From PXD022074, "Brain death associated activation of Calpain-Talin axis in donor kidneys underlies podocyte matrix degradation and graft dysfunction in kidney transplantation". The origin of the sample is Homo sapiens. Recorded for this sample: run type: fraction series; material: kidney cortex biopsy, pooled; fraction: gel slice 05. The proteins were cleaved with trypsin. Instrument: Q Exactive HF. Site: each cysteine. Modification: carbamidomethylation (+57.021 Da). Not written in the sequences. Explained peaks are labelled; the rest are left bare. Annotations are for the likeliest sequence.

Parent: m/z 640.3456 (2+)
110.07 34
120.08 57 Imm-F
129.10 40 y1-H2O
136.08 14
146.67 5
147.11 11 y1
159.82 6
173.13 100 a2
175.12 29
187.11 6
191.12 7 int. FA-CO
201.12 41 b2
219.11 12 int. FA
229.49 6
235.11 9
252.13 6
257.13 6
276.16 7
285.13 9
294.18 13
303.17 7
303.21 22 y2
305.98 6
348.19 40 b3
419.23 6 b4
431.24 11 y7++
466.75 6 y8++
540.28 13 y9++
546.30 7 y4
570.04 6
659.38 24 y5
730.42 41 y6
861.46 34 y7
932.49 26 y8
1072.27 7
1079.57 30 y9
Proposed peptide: SIFAMALQDRK
Probability: 0.99
Other contenders: -
Mods: none
Molecular formula: C56H94N16O16S
Theoretical neutral mass: 1278.6754 Da
Mass error: +0.9 ppm
Matched intensity: 75%
From protein: Unconventional myosin-VIIb (MYO7B, Q6PIF6)
Position in protein: 1503-1513
Precursor neutral mass: 1278.677 Da
Stretches of unproven order: S1-I2, Q8-D9